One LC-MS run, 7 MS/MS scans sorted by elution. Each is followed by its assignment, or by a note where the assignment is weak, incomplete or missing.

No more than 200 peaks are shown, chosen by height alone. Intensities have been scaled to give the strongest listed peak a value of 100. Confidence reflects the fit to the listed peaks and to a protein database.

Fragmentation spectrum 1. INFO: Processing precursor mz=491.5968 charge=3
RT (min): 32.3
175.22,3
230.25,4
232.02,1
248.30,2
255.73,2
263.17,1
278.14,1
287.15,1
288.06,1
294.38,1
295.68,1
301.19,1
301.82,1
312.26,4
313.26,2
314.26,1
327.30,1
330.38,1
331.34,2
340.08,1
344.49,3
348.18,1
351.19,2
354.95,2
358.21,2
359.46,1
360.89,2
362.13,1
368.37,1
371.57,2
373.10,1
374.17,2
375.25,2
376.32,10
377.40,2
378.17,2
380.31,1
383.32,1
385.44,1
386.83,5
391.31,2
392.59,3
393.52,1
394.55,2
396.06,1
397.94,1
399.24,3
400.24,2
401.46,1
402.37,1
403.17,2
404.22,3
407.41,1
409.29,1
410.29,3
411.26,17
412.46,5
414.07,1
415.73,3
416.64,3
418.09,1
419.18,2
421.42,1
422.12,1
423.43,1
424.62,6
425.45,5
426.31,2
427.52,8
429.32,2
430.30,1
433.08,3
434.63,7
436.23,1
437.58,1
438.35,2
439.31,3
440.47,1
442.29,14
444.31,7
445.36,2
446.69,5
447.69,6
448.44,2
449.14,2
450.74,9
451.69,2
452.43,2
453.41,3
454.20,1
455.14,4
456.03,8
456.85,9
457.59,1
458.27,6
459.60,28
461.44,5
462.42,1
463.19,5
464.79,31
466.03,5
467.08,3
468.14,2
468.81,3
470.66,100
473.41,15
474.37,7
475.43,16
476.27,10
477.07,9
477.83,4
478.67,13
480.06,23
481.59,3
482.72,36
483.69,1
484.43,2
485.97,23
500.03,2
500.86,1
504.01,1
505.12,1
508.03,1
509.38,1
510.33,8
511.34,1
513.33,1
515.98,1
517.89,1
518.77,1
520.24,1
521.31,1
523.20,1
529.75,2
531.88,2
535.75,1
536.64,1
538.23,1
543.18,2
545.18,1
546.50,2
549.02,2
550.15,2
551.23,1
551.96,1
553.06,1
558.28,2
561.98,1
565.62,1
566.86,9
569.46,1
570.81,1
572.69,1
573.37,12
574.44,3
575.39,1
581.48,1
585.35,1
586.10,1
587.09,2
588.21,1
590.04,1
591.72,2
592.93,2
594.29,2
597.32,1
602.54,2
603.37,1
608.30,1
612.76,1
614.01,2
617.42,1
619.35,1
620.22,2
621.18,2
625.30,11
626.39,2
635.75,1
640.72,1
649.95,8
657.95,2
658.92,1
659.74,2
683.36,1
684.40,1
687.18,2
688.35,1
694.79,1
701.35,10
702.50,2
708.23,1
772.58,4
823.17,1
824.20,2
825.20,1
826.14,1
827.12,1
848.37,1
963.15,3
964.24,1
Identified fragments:
| m/z | ion |
|---|---|
| 175.22 | y1 +R |
| 312.26 | y2 +H |
| 411.26 | y3 +V |
| 510.33 | y4 +V |
| 625.30 | y5 +D |
| 386.83 | y6^2 +M[+15.9949] |
| 450.74 | y7^2 +Q |
| 444.31 | b2 +[+229.1629]-TL |
| 573.37 | b3 +E |
| 701.35 | b4 +Q |
| 482.72 | b6^2 +M[+15.9949]D |
| 649.95 | b9^2 +VVH |
| 473.41 | b6-18^2 |
| 485.97 | prec-18^3 |
| 445.36 | b2 M+1 |
| 511.34 | y4 M+1 |
| 574.44 | b3 M+1 |
| 626.39 | y5 M+1 |
| 702.50 | b4 M+1 |
Leading candidate: [+229.1629]-TLEQM[+15.9949]DVVHR
Probability: 0.99
Mass error: +2.0 ppm
Bonds covered: 8 of 9

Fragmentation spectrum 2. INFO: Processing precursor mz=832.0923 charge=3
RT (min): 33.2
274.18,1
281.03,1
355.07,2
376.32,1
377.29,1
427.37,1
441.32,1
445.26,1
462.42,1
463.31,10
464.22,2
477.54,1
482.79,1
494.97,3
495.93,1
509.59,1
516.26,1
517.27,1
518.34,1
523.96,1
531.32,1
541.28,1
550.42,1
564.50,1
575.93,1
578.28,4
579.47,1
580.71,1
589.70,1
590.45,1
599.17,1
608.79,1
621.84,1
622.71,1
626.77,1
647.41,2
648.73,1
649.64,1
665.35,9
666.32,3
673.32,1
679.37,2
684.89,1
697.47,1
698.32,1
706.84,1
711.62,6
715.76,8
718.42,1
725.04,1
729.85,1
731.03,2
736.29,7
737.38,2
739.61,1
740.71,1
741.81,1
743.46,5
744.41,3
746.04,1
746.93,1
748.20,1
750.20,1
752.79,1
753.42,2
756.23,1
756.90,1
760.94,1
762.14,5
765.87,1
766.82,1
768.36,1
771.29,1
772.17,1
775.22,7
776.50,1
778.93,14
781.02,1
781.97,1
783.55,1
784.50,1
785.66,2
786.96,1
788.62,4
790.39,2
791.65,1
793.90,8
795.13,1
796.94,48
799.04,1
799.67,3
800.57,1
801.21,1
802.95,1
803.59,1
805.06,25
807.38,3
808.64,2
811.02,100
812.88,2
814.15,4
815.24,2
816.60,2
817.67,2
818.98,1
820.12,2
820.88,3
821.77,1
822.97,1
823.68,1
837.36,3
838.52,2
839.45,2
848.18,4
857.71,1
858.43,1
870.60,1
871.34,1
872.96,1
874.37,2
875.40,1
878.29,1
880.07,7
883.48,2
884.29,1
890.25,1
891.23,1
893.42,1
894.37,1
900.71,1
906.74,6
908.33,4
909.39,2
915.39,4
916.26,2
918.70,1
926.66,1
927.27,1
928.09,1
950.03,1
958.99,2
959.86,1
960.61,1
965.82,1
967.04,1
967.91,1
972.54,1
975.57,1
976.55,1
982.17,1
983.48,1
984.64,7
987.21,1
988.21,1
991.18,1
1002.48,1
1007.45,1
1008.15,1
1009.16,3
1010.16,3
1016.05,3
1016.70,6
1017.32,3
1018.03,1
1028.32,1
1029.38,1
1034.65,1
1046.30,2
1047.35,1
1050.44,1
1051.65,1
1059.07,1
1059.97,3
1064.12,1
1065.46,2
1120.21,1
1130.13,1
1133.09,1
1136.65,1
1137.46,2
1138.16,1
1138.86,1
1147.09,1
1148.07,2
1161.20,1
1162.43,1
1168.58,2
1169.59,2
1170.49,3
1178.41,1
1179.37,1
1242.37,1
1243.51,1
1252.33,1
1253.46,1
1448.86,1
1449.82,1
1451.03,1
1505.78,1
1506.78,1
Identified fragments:
| m/z | ion |
|---|---|
| 463.31 | y2 +SK[+229.1629] |
| 578.28 | y3 +D |
| 665.35 | y4 +S |
| 736.29 | y5 +A |
| 837.36 | y6 +T |
| 908.33 | y7 +A |
| 775.22 | y13^2 |
| 744.41 | b4 |
| 743.46 | b11^2 |
| 793.90 | b12^2 +T |
| 880.07 | b14^2 +AT |
| 915.39 | b15^2 +A |
| 958.99 | b16^2 +S |
| 1016.70 | b17^2 +D |
| 715.76 | y12-18^2 |
| 464.22 | y2 M+1 |
| 579.47 | y3 M+1 |
| 666.32 | y4 M+1 |
| 737.38 | y5 M+1 |
| 909.39 | y7 M+1 |
Leading candidate: [+229.1629]-M[+15.9949]RPNSNTPVNETATASDSK[+229.1629]
Probability: 0.99
Mass error: +0.6 ppm
Bonds covered: 9 of 18

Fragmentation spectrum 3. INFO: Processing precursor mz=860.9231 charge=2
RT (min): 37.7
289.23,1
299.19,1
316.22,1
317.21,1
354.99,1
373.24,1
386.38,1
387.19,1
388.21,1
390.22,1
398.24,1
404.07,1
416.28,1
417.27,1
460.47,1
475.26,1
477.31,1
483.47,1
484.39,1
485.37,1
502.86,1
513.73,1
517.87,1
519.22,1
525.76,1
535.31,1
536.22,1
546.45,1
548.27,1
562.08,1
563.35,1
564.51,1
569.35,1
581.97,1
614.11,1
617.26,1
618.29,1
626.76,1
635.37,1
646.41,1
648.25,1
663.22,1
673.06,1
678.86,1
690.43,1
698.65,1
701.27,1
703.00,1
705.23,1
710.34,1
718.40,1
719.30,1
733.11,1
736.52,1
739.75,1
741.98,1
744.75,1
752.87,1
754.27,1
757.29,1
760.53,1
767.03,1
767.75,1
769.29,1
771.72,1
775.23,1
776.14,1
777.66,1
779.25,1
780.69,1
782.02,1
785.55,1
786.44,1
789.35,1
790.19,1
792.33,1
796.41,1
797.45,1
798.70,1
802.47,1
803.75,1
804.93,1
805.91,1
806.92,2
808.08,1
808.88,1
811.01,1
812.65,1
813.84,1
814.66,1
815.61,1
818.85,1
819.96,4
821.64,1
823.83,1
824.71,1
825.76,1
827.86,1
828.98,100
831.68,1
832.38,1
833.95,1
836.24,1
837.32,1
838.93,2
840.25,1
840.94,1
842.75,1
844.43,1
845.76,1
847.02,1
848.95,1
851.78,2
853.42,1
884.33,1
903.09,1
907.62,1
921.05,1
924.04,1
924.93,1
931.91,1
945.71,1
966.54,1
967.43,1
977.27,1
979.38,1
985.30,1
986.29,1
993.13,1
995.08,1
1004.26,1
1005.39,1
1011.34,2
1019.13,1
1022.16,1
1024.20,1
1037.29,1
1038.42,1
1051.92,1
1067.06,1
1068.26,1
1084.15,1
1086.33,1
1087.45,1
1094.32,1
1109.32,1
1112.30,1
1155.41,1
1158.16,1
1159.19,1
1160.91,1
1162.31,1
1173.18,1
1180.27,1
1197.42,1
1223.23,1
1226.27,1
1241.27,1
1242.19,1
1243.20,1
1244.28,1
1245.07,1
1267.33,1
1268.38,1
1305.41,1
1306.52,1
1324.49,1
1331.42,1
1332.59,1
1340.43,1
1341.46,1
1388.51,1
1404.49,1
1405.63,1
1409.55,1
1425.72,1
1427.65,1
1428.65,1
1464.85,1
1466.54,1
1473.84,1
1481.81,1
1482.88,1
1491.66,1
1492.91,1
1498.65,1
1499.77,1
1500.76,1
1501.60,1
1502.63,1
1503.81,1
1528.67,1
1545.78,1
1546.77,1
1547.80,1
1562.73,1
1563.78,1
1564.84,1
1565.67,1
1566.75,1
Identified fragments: none made
Leading candidate: [+229.1629]-SVFM[+15.9949]SSTTSASGTGR
Probability: 0.60
Other possibilities: something else (confidence 0.40)

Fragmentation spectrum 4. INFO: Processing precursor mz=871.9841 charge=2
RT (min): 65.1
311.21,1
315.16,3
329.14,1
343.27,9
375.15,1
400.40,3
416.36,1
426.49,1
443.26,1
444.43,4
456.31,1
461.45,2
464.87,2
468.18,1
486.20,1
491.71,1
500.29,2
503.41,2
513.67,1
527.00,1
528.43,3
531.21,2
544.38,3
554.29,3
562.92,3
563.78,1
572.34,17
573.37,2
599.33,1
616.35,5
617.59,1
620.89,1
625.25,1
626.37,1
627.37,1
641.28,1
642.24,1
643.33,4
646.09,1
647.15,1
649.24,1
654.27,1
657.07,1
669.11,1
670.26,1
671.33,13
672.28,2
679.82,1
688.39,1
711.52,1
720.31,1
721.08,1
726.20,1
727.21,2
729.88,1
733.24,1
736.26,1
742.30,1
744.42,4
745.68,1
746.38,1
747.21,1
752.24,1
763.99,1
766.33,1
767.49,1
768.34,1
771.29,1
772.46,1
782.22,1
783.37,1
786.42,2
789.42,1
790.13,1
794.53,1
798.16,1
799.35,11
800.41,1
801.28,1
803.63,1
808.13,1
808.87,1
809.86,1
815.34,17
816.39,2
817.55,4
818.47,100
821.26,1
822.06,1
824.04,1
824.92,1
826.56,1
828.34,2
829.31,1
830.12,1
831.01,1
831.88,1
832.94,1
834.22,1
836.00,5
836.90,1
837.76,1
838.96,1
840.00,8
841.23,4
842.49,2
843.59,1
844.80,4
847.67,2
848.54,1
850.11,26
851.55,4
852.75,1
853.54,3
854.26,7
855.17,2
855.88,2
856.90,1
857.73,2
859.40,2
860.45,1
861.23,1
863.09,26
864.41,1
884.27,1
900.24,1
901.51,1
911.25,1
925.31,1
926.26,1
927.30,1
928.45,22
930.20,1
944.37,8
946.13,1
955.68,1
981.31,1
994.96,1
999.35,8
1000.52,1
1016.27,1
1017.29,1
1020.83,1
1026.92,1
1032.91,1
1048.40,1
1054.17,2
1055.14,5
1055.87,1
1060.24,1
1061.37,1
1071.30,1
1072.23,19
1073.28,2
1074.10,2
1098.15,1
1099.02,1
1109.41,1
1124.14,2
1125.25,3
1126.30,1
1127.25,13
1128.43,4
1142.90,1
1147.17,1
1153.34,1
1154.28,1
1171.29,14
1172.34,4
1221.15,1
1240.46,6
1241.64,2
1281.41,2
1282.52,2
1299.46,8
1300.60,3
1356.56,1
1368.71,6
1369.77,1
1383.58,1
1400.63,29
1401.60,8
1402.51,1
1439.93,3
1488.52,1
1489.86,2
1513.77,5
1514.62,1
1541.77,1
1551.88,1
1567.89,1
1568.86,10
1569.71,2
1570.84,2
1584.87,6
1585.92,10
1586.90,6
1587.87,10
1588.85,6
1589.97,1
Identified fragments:
| m/z | ion |
|---|---|
| 616.35 | y5 |
| 744.42 | y6 +Q |
| 815.34 | y7 +A |
| 944.37 | y8 +E |
| 1072.23 | y9 +Q |
| 1171.29 | y10 +V |
| 1299.46 | y11 +Q |
| 1400.63 | y12 +T |
| 343.27 | b1 +[+229.1629]-L |
| 572.34 | b3 +TQ |
| 671.33 | b4 +V |
| 799.35 | b5 +Q |
| 928.45 | b6 +E |
| 999.35 | b7 +A |
| 1127.25 | b8 +Q |
| 1240.46 | b9 +L |
| 1368.71 | b10 +Q |
| 1568.86 | b12 +AE |
| 727.21 | y6-17 |
| 1281.41 | y11-18 |
| 554.29 | b3-18 |
| 315.16 | a1 |
| 544.38 | a3 |
| 643.33 | a4 |
| 863.09 | prec-18^2 |
| 573.37 | b3 M+1 |
| 672.28 | b4 M+1 |
| 800.41 | b5 M+1 |
| 816.39 | y7 M+1 |
| 1000.52 | b7 M+1 |
| 1073.28 | y9 M+1 |
| 1128.43 | b8 M+1 |
| 1172.34 | y10 M+1 |
| 1241.64 | b9 M+1 |
| 1300.60 | y11 M+1 |
| 1369.77 | b10 M+1 |
| 1401.60 | y12 M+1 |
| 1569.71 | b12 M+1 |
Leading candidate: [+229.1629]-LTQVQEAQLQAER
Probability: 0.99
Mass error: +0.6 ppm
Bonds covered: 11 of 12

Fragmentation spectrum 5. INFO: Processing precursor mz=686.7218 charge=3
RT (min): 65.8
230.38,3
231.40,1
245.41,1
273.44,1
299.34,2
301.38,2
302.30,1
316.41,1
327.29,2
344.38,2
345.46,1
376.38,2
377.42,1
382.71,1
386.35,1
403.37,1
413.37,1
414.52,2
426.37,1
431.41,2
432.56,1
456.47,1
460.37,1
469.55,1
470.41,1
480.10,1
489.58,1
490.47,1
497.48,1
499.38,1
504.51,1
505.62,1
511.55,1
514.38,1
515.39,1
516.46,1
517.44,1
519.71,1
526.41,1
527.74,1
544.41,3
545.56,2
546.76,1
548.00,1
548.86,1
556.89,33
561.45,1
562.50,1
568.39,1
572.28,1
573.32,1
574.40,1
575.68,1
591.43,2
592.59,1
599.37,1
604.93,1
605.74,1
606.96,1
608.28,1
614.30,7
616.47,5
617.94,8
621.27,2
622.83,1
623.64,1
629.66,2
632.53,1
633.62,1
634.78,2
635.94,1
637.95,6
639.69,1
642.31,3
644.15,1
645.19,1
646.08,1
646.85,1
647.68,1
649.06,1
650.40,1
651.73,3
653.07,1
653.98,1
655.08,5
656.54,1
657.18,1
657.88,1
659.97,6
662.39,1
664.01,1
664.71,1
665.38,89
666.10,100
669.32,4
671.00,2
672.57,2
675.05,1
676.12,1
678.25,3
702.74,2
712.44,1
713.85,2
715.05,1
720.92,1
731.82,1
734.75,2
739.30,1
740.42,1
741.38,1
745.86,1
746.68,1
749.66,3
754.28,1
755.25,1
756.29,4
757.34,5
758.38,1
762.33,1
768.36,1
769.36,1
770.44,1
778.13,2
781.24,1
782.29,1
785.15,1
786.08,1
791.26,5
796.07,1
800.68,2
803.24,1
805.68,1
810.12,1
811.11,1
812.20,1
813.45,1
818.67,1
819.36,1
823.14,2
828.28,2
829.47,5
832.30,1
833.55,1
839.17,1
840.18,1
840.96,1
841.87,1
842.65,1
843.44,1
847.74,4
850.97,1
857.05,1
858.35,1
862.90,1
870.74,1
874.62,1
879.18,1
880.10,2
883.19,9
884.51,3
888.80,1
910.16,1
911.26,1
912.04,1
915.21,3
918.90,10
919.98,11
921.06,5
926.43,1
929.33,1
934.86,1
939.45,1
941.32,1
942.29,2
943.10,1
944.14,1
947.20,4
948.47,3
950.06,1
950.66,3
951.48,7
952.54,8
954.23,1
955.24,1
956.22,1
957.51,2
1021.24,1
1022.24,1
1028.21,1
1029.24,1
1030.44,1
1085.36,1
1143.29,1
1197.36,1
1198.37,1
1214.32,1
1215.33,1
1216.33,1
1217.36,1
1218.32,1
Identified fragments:
| m/z | ion |
|---|---|
| 749.66 | y9^2 |
| 778.13 | b10^2 |
Leading candidate: [+229.1629]-ALM[+15.9949]AAEDK[+229.1629]YSQK[+229.1629]
Probability: 0.90
Mass error: +0.0 ppm
Bonds covered: 2 of 11

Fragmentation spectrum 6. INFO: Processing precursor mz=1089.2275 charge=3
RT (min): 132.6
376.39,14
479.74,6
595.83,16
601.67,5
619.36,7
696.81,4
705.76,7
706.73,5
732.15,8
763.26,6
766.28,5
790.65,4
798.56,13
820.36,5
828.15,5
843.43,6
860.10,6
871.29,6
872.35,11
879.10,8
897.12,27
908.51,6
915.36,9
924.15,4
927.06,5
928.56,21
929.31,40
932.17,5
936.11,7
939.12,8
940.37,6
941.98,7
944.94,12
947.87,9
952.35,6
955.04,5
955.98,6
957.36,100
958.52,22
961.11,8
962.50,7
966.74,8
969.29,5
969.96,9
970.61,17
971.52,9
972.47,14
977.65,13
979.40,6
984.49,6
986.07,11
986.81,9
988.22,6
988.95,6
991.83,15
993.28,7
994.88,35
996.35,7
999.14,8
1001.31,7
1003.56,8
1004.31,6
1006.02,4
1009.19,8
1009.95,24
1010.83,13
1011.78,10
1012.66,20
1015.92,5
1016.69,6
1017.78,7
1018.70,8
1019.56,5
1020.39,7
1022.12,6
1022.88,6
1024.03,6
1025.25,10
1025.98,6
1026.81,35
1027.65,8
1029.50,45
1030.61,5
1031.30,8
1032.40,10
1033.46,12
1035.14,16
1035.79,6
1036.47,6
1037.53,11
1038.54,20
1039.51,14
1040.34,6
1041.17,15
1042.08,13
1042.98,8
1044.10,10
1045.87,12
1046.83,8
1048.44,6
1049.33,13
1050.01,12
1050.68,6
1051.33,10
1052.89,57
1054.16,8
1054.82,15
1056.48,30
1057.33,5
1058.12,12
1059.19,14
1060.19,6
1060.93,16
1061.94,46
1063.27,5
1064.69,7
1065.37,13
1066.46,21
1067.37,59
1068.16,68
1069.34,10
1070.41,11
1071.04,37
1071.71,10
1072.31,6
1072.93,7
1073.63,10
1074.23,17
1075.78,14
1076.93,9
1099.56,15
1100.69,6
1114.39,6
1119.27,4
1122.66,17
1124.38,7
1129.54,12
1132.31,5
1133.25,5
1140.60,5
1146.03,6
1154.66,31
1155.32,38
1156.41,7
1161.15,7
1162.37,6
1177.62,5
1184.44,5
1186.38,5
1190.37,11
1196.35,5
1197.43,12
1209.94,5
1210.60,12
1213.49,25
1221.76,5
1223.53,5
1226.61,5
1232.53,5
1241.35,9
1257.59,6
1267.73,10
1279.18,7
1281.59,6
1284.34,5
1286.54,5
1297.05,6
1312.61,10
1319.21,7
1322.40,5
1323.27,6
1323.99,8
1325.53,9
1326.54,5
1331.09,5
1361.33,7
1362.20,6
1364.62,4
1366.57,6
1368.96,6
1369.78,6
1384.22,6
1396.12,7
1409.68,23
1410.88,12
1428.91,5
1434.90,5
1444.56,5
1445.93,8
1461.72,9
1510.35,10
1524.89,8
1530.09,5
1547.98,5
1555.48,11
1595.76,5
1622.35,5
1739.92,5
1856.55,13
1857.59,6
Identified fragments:
| m/z | ion |
|---|---|
| 619.36 | y3 +NEK[+229.1629] |
| 732.15 | y4 +L |
| 957.36 | y6 +PQ |
| 1213.49 | y8 +QQ |
| 1312.61 | y9 +V |
| 1409.68 | y10 +P |
| 1038.54 | y15^2 |
| 962.50 | b4 |
| 1190.37 | b6 +LD |
| 595.83 | b6^2 |
| 1595.76 | b9 +EM[+15.9949]E |
| 798.56 | b9^2 |
| 1856.55 | b11 +FN |
| 929.31 | b11^2 |
| 977.65 | b12^2 +P |
| 1026.81 | b13^2 +V |
| 1155.32 | b15^2 +QQ |
| 1267.73 | b17^2 +PQ |
| 1323.99 | b18^2 +L |
| 1445.93 | b20^2 +NE |
| 1067.37 | y7-18 |
| 1029.50 | y15-18^2 |
| 958.52 | y6 M+1 |
| 1410.88 | y10 M+1 |
| 1857.59 | b11 M+1 |
Leading candidate: [+229.1629]-DMEK[+229.1629]LDEM[+15.9949]EFNPVQQPQLNEK[+229.1629]
Probability: 0.95
Mass error: -0.3 ppm
Bonds covered: 10 of 20

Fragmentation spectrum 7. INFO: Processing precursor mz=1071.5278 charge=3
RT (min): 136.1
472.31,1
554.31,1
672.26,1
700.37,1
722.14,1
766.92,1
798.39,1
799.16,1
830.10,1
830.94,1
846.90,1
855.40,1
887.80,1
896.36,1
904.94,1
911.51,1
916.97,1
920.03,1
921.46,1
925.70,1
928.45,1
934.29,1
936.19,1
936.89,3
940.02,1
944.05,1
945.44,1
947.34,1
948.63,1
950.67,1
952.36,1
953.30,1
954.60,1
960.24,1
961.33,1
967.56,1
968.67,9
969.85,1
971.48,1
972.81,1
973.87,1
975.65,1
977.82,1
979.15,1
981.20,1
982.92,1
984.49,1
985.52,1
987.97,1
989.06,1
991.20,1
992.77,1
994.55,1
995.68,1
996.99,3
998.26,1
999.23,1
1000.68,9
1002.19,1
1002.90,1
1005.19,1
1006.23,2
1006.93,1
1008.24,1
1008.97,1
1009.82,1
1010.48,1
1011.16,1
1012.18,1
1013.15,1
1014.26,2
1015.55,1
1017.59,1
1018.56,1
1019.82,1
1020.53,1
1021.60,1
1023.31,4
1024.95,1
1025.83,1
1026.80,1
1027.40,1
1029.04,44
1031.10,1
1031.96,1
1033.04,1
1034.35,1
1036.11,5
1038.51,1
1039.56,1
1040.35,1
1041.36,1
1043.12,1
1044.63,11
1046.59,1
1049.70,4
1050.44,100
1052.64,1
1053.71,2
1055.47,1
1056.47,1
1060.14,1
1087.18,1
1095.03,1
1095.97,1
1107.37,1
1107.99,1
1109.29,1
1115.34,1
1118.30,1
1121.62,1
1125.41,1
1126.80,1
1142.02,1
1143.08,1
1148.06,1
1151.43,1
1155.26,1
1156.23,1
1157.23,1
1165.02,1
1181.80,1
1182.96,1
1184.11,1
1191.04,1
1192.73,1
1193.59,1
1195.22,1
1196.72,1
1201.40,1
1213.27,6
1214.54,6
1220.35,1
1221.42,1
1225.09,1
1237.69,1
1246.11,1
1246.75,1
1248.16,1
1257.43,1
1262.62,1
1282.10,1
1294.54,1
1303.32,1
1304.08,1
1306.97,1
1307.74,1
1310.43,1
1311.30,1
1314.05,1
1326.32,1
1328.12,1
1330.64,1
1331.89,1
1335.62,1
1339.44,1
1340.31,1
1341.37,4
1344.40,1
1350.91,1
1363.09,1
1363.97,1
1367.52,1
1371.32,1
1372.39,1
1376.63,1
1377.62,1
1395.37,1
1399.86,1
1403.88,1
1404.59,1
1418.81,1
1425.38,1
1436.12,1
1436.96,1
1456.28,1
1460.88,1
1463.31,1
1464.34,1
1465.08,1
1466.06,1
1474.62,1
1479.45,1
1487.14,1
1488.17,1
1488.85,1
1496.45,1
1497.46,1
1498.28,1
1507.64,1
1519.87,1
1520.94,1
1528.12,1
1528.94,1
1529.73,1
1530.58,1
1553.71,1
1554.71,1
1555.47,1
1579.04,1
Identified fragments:
| m/z | ion |
|---|---|
| 1213.27 | y11 |
| 996.99 | y18^2 |
| 1053.71 | y19^2 +L |
| 1000.68 | b15^2 |
| 1036.11 | b16^2 +A |
| 1044.63 | y19-18^2 |
Leading candidate: [+229.1629]-LENNM[+15.9949]LM[+15.9949]LPSVRPQDAGTYVC[+57.0215]TATNR
Probability: 0.90
Mass error: -0.3 ppm
Bonds covered: 4 of 25

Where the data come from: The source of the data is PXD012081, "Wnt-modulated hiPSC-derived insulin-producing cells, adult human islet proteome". The sample was obtained from Homo sapiens. Cleavage enzyme: trypsin. Instrument: Orbitrap Fusion (fragmentation by CID). Fragment tolerance: 0.5 m/z.